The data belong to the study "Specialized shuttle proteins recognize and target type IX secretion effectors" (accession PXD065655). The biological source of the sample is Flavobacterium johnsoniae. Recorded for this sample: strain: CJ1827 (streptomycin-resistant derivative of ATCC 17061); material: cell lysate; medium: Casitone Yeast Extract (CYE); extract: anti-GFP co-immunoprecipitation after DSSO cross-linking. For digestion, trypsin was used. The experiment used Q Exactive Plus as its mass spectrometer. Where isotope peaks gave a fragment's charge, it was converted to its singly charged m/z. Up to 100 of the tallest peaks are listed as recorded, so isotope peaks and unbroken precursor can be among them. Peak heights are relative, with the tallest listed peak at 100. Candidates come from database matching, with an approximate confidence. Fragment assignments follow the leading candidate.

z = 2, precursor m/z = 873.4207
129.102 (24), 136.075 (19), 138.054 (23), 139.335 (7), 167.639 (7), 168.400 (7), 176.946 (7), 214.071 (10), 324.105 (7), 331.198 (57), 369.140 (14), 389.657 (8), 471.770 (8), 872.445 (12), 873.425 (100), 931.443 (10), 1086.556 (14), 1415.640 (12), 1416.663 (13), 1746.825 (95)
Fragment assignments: 129.102 (y1-H2O), 136.075 (imm(Y)), 331.198 (y3), 369.140 (b4), 873.425 (precursor++), 1086.556 (y12), 1415.640 (b15)
Sequence: (-17.03)-QAEGYKDVVAAAGGDPSK (60%); or another sequence or form (40%)